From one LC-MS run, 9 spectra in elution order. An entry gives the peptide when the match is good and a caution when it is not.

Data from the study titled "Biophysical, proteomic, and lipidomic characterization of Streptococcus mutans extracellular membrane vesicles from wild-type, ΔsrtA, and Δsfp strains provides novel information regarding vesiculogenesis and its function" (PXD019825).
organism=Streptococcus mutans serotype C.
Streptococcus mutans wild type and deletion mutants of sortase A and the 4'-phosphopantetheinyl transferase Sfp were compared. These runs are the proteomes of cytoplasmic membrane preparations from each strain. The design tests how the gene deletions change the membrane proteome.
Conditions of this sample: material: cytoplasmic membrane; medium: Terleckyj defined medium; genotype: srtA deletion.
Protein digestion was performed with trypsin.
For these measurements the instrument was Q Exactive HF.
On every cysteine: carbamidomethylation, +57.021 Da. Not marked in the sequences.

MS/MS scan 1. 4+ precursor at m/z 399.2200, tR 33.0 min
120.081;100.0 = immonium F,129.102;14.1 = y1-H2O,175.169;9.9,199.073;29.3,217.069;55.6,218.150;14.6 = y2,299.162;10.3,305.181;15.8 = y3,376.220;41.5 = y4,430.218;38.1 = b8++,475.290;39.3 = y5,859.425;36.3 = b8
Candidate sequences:
1. KREGSSVDIFVASAK [90%]
Formula: C69H116N20O23
Protein: Serine/threonine-protein kinase StkP (pknB, A0AAX1K050)
Species: Streptococcus mutans
Order taken from the database: K1-D8, I9-F10, A14-K15

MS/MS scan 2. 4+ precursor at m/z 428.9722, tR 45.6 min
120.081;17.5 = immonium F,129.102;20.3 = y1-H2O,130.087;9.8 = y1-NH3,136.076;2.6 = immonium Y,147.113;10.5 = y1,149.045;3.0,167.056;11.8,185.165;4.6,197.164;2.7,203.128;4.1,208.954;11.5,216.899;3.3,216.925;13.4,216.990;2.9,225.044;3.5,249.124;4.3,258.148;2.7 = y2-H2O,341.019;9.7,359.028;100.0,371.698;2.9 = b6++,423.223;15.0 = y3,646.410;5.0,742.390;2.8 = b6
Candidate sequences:
1. KIEAYHFSNTVFEK [60%]

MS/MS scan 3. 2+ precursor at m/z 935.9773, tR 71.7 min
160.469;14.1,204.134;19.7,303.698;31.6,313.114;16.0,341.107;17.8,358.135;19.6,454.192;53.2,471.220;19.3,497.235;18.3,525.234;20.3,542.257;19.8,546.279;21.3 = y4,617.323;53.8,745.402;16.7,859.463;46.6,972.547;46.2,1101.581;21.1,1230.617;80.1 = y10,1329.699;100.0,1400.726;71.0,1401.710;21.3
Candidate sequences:
1. NLADNLLADEQKLEER [60%]

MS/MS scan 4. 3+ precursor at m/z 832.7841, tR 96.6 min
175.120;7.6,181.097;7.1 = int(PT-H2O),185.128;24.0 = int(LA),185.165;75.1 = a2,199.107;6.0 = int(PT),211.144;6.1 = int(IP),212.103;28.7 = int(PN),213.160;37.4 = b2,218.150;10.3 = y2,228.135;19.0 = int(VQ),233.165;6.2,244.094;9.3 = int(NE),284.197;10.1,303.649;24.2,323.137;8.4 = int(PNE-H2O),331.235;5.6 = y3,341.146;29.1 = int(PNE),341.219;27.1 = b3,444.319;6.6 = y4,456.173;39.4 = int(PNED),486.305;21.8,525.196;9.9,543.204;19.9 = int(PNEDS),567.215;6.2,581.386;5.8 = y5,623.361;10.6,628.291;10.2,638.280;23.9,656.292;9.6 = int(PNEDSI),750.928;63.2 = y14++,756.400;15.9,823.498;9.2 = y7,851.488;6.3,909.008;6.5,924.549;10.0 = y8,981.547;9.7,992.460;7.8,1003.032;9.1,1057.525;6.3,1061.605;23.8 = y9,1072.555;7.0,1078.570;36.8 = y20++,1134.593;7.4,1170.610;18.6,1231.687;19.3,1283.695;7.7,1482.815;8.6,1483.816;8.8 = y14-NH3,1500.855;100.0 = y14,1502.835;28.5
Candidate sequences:
1. LVQPNEDSIPTAGLHTIEHLLAK [90%]
Formula: C111H182N30O35
Protein: S-ribosylhomocysteine lyase (luxS, Q8DVK8)
Species: Streptococcus mutans
Order taken from the database: L1-V2, P4-I9, P10-L14, I17-E18, A22-K23

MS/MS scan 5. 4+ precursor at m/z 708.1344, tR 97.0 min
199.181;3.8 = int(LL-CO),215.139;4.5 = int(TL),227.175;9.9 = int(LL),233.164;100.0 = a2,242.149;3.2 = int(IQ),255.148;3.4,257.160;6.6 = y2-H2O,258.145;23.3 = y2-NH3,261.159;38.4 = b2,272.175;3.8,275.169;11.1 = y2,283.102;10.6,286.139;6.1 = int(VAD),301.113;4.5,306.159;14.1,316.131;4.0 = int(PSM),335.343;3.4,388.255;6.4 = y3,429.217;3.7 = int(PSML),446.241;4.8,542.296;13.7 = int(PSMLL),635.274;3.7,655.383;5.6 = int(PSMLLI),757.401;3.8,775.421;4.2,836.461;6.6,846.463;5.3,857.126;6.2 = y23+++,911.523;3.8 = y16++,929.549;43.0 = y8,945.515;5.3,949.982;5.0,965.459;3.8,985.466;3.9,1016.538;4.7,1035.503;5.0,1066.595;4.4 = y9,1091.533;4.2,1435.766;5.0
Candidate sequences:
1. FIVADADYLKEQGVTLHPSMLLIQK [90%]
Formula: C130H209N31O37S
Order taken from the database: F1-I2, V3-L9, K10-L16, P18-L22, Q24-K25

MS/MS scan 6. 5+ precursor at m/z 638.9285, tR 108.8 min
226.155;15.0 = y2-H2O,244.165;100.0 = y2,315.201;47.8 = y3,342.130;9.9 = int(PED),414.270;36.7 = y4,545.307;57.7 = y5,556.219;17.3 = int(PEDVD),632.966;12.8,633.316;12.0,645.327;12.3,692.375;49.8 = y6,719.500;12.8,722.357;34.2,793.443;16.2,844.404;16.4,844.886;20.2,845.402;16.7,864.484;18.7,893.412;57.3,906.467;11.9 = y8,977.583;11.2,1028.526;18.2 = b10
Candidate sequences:
1. ALGFAHGFNIHFGYIKAPEDVDVFMVAPK [90%]
Formula: C152H220N36O38S
Protein: Ketol-acid reductoisomerase (NADP(+)) (ilvC, Q8DW43)
Species: Streptococcus mutans
Order taken from the database: A1-I10, H11-V21, D22-V23, P28-K29

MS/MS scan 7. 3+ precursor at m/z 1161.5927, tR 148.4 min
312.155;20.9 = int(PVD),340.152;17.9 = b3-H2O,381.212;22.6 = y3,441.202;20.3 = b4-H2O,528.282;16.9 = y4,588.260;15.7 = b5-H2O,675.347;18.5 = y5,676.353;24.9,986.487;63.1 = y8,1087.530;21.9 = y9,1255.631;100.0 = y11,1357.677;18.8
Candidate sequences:
1. EIDTFAFALTGLVTEKDFQTPATPVDFFYAK [60%]

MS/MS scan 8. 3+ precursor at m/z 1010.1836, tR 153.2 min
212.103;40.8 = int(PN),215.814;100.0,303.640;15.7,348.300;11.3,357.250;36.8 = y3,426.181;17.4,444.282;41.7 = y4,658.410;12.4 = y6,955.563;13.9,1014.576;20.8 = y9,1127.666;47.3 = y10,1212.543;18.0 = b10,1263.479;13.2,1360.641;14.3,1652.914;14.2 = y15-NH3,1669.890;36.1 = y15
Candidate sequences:
1. MGM(ox)VFQQFNLFPNMTVLENITLSPIK [65%]
2. M(ox)GMVFQQFNLFPNMTVLENITLSPIK [25%]
The fragments leave the site open.
Protein: Amino acid ABC transporter ATP-binding protein (IGS65_005115, A0AAX1K0P0)
Species: Streptococcus mutans

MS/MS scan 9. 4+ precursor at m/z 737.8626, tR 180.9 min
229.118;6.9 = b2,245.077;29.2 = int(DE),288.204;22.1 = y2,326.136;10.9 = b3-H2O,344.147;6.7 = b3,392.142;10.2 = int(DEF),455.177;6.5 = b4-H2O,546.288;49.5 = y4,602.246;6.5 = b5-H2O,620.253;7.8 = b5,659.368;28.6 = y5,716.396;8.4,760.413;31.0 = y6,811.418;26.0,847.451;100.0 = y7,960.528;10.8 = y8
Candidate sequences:
1. EVDEFLDDIIKDYETYISTIEELR [90%]
Formula: C132H202N28O48
Protein: Cell cycle protein GpsB (gpsB, Q8DVL1)
Species: Streptococcus mutans
Order taken from the database: E1-V2, E4-F5, L6-Y16, L23-R24